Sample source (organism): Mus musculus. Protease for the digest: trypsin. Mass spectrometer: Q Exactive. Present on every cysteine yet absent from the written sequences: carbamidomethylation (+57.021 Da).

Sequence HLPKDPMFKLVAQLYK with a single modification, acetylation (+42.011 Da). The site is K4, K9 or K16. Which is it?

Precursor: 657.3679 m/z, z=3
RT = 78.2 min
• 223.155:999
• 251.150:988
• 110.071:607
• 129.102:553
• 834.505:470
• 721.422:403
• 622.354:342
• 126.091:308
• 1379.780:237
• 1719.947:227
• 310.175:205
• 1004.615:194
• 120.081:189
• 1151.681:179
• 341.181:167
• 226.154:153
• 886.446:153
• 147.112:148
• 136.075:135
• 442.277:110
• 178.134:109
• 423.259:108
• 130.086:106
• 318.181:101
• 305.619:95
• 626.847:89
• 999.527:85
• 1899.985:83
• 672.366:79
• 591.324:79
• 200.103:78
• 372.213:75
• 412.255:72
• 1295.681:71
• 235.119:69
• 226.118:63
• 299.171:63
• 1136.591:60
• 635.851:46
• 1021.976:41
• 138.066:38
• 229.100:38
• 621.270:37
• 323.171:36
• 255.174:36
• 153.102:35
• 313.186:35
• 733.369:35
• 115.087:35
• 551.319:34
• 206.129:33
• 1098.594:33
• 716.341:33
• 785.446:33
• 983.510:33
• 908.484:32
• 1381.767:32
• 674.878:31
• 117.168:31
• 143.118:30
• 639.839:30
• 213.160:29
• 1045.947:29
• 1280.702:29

Localization to K9 is in line with y8 at 1004.615, y9 at 1151.681 and y11 at 1379.780; localization to K4 is not. Modification at K9 explains y5 at 622.354, y6 at 721.422 and y7 at 834.505; modification at K16 does not. The site is K9, that is, HLPKDPMFK(ac)LVAQLYK.

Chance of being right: 0.99
Labelled peaks: y1 at 147.112, y2 at 310.175, y3 at 423.259, y4 at 551.319, y5 at 622.354, y6 at 721.422, y7 at 834.505, y8 at 1004.615, y9 at 1151.681, y11 at 1379.780, y14 at 1719.947, b2 at 251.150, b5 at 591.324, b9 at 1136.591, b11^2 at 674.878, y1-H2O at 129.102, y1-NH3 at 130.086, a2 at 223.155, internal AQ at 200.103, internal LV at 213.160, internal PK at 226.154, internal PM at 229.100, internal VAQ at 299.171, internal AQL at 313.186, internal FK(ac) at 318.181, internal PKD at 341.181, internal LVAQ at 412.255, internal PKDPMF at 716.341, H immonium at 110.071, F immonium at 120.081, K(ac)-NH3 immonium at 126.091, Y immonium at 136.075, K(ac) immonium at 143.118